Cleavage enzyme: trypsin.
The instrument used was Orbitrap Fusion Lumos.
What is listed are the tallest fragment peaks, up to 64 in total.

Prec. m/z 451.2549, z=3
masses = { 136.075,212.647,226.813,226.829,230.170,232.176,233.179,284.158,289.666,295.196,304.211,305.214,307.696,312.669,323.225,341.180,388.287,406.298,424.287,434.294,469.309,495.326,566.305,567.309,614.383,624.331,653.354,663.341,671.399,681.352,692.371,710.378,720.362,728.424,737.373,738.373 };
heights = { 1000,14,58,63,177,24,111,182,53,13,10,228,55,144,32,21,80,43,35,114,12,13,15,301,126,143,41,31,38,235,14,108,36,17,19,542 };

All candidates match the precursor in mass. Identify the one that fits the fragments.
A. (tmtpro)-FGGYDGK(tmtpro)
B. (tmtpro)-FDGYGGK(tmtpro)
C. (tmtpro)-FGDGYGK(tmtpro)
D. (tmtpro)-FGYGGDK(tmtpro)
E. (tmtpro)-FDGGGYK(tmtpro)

Option E: (tmtpro)-FDGGGYK(tmtpro). In terms of matched b and y ions, the counts are 0 for A, 3 for B, 4 for C, 0 for D and 8 for E.

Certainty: 98%
Peaks accounted for: y2 +YK(tmtpro) 614.383, y2++ 307.696, y3 +G 671.399, y4 +G 728.424, b2 +(tmtpro)-FD 567.309, b3 +G 624.331, b4 +G 681.352, b5 +G 738.373, y1-NH3 434.294, b4-H2O 663.341, b5-H2O 720.362, a1 424.287, a4 653.354, a5 710.378, imm(Y) 136.075, cleaved tag 305.214